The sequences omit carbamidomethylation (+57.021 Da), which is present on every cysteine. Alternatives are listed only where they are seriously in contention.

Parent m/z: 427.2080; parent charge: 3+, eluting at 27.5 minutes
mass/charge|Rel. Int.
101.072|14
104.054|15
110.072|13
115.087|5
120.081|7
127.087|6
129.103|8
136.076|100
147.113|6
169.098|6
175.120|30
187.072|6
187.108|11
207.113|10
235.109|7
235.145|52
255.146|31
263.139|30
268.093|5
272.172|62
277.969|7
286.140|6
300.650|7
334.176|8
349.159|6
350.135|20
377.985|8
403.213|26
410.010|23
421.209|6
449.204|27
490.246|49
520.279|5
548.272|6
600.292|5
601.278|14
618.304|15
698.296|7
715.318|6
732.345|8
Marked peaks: y1 at 175.120; y2 at 272.172; y3 at 403.213; y4 at 490.246; y5 at 618.304; y6 at 732.345; b2 at 263.139; b3 at 334.176; b4 at 449.204; b5 at 548.272; y2-NH3 at 255.146; y5-H2O at 600.292; y5-NH3 at 601.278; y5-H2O^2 at 300.650; y6-NH3 at 715.318; a2 at 235.145; a5 at 520.279; prec-H2O^3 at 421.209; int. AD at 187.072; int. YA-CO at 207.113; int. YA at 235.109; int. ADV at 286.140; int. YAD at 350.135; imm. Q at 101.072; imm. M at 104.054; imm. Y at 136.076
Peptide: VYADVNQSMPR (0.99)
PTMs: none
Elemental formula: C54H86N16O18S
Mass error: -0.4 ppm
Intensity explained: 83%
Bond coverage: 9 of 10
Neutral mass: 1278.602 Da

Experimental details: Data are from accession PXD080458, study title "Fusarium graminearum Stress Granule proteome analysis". The sample derives from Fusarium graminearum. The sample: extract: stress granule-enriched fraction. Proteins were subjected to digestion with trypsin. Spectra were acquired on Q Exactive.